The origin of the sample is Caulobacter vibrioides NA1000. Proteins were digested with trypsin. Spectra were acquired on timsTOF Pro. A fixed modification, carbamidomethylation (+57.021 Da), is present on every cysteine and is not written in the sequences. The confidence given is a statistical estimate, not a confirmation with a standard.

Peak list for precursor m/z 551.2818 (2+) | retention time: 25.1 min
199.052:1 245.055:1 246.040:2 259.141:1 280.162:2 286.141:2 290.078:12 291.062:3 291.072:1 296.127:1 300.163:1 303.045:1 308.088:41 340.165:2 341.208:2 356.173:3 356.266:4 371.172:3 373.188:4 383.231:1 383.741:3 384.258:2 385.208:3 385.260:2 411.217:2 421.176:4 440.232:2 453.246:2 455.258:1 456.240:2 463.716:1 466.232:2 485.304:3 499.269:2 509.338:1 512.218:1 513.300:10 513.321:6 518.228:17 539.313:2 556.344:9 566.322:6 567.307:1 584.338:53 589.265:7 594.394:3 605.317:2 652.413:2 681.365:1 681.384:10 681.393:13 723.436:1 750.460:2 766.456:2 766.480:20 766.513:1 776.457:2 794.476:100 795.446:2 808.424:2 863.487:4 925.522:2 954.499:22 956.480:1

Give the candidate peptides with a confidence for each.
- KVGVEAPICE: 99%

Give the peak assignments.
int GVE	286.141
y2-H2O	290.078
y2	308.088
a4	356.266
int PIC	371.172
b4	384.258
int VGVE	385.208
y3	421.176
a5	485.304
b5	513.300
y4	518.228
a6	556.344
b6-H2O	566.322
b6-NH3	567.307
b6	584.338
y5	589.265
b7	681.393
a8	766.480
b8-H2O	776.457
b8	794.476
b9	954.499

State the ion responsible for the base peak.
That's b8 at m/z 794.476, in other words the first 8 residues (KVGVEAPI), charge 1+.

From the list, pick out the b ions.
b4, b5, b6, b7, b8 and b9.